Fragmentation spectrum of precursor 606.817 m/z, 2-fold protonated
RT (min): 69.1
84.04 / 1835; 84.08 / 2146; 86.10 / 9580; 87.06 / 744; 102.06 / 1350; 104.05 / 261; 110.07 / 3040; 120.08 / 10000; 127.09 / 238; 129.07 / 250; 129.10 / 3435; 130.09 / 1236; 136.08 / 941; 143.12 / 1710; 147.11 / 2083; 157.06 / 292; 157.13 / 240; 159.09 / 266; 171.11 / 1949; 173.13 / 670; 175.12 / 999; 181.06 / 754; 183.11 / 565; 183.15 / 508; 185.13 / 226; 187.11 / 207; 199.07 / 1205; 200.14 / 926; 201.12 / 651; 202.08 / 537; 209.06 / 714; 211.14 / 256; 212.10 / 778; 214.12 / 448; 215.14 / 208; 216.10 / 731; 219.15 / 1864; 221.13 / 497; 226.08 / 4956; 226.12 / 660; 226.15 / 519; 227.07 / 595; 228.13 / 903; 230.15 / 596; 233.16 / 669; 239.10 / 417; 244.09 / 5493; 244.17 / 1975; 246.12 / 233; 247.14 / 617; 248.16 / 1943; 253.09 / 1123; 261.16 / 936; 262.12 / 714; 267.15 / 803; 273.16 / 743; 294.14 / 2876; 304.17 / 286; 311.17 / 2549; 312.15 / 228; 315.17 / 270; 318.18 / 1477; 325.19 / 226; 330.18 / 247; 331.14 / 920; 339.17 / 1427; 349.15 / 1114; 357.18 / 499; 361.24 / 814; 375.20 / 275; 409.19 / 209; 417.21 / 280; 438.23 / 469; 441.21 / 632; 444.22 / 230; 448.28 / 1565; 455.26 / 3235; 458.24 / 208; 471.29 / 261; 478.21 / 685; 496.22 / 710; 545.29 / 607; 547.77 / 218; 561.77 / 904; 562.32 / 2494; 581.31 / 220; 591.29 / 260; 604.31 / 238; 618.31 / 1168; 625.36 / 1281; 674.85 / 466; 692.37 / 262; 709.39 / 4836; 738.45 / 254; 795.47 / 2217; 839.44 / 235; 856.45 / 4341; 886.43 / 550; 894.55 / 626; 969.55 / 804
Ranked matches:
1) ENIFFNSLTK 0.99
Mods: none | Calculated mass: 1211.6186 Da | Share of listed intensity explained: 60% | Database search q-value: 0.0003 | From protein: Prenylcysteine lyase domain-containing protein (DPMN_011423, A0A9D4N3L3) | Location: 374-383 | Measured neutral mass: 1211.619 Da | Order taken from the database: E1-N2
Identified fragments:
mz,ion
147.11,y1
248.16,y2
361.24,y3
448.28,y4
562.32,y5
709.39,y6
856.45,y7
969.55,y8
244.09,b2
357.18,b3
129.10,y1-18
130.09,y1-17
230.15,y2-18
545.29,y5-17
692.37,y6-17
226.08,b2-18
227.07,b2-17
339.17,b3-18
102.06,a1
216.10,a2
173.13,int SL-28
183.11,int SL-18
200.14,int NI-28
201.12,int SL
202.08,int NS
215.14,int LT
228.13,int NI
262.12,int FN
315.17,int NSL
331.14,int FNS-18
349.15,int FNS
375.20,int NIF
409.19,int FFN
496.22,int FFNS
84.04,immonium E-18
84.08,immonium K-17
86.10,immonium L/I
87.06,immonium N
120.08,immonium F

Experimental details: Sample species: Dreissena polymorpha. The digestion used trypsin. The mass spectrometer was Q Exactive.